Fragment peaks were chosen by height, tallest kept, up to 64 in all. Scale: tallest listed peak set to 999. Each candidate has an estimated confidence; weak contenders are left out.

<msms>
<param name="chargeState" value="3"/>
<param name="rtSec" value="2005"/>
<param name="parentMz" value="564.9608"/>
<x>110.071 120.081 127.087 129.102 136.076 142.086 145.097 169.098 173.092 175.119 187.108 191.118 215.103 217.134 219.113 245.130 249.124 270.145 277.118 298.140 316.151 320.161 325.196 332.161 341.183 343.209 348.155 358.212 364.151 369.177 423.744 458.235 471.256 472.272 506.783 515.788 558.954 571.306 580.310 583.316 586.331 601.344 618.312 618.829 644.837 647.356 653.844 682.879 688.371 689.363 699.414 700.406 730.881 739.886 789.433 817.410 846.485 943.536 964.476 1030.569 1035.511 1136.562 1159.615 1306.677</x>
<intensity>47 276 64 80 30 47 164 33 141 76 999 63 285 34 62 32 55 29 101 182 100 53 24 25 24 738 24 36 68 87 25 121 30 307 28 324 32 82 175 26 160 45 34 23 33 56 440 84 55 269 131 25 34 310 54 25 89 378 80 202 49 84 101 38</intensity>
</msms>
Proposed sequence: DVTAFESPFLKDPAR - 0.99
Chemical formula: C77H117N19O24
Calculated monoisotopic mass: 1691.8519 Da
Intensity explained: 88%
Taxon: Akkermansia muciniphila
Residues the ladder does not order: D1-V2, P13-A14
Ions assigned:
175.119 y1
343.209 y3
458.235 y4
586.331 y5
699.414 y6
846.485 y7
423.744 y7^2+
943.536 y8
472.272 y8^2+
1030.569 y9
515.788 y9^2+
1159.615 y10
580.310 y10^2+
1306.677 y11
653.844 y11^2+
689.363 y12^2+
739.886 y13^2+
215.103 b2
316.151 b3
325.196 y3-H2O
506.783 y9-H2O^2+
571.306 y10-H2O^2+
644.837 y11-H2O^2+
730.881 y13-H2O^2+
298.140 b3-H2O
369.177 b4-H2O
187.108 a2
558.954 precursor-H2O^3+
145.097 int. TA-CO
169.098 int. PA
173.092 int. TA
191.118 int. AF-CO
217.134 int. PF-CO
219.113 int. AF
245.130 int. PF
249.124 int. FE-CO
277.118 int. FE
320.161 int. TAF
332.161 int. SPF
341.183 int. KDP
348.155 int. AFE
358.212 int. PFL
364.151 int. FES
120.081 imm(F)

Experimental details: The sample under study is from Akkermansia muciniphila ATCC BAA-835. Recorded for this sample: strain: MucT (ATCC BAA-835); material: cells; medium: basal medium; treatment: vehicle control; time: 21 h. Proteins were digested with trypsin. Measured on Orbitrap Exploris 480 (HCD).